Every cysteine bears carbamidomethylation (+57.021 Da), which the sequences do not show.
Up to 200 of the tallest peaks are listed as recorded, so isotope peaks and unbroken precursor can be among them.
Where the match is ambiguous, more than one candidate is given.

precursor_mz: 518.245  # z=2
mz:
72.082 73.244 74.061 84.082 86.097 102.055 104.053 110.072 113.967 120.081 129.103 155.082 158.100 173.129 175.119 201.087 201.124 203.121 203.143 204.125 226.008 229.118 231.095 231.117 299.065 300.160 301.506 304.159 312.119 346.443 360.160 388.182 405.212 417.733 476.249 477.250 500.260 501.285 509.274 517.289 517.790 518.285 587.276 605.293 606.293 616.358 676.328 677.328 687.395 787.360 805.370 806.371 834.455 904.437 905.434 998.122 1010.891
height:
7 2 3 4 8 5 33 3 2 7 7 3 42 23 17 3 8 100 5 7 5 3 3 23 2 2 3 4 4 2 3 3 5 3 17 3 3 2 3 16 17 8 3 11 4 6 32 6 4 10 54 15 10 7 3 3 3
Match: MVEAEATER (confidence 0.99)
Molecular formula: C41H70N12O17S
Theoretical neutral mass: 1034.4703 Da
Matched intensity: 66%
Bonds covered: 8 of 8
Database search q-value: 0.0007
Fragment assignments: y(1) +R = 175.119; y(2) +E = 304.159; y(3) +T = 405.212; y(4) +A = 476.249; y(5) +E = 605.293; y(6) +A = 676.328; y(7) +E = 805.370; y(8) +V = 904.437; b(2) +MV = 231.117; b(3) +E = 360.160; y(3)-NH3 = 388.182; y(5)-H2O = 587.276; y(7)-H2O = 787.360; a(2) = 203.121; internal EA = 201.087; internal VE-CO = 201.124; internal VE = 229.118; imm. V = 72.082; imm. T = 74.061; imm. E = 102.055; imm. M = 104.053; a(2) 13C = 204.125; y(4) 13C = 477.250; y(5) 13C = 606.293; y(6) 13C = 677.328; y(7) 13C = 806.371; y(8) 13C = 905.434

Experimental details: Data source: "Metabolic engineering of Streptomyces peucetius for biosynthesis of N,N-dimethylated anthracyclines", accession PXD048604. The sample material stems from Streptomyces peucetius subsp. caesius. The industrial Streptomyces peucetius strain G001 was engineered with aclarubicin and rhodomycin pathway genes and a dnrS deletion to produce N,N-dimethylated anthracyclines. Label-free quantitative proteomics of the engineered strain MAG304, grown in E1 medium and harvested after 2, 3 or 4 days, was used to check whether the P450 DoxA is abundant enough. The enzyme used for digestion was trypsin. The fragmentation method was HCD, and the measurements were made on Q Exactive HF.